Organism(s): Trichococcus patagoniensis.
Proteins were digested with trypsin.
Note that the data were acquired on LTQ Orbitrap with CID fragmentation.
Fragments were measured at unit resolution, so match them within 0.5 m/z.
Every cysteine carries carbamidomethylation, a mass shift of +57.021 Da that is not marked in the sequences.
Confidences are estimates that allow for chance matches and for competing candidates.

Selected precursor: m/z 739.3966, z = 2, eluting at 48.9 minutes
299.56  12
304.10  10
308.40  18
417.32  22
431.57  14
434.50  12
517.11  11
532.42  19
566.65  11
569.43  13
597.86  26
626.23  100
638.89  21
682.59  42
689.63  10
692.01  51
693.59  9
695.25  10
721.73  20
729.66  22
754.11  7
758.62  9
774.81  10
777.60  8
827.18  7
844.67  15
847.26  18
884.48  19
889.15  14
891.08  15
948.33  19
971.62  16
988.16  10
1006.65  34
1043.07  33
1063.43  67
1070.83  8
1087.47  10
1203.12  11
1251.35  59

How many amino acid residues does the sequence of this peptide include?
Number of residues: 13.

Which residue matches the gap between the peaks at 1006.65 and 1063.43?
The spacing comes out at 56.78. That corresponds to glycine (G), residue mass 57.02.

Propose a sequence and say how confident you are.
ILGMGDLM[+15.9949]TLIER
Probability correct: 99%

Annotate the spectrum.
mz,ion
304.10,y2
417.32,y3
1006.65,y8
1063.43,y9
532.42,y9++
597.86,y10++
1251.35,y11
626.23,y11++
682.59,y12++
847.26,b8
948.33,b9

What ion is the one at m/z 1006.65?
For m/z 1006.65, the assignment is y8: the last 8 residues (DLMTLIER), charge 1+.

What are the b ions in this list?
b8 and b9.

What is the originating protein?
Signal recognition particle protein (ffh, A0A2T5IAF9), residues 295 to 307.

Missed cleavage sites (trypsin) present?
The peptide contains none.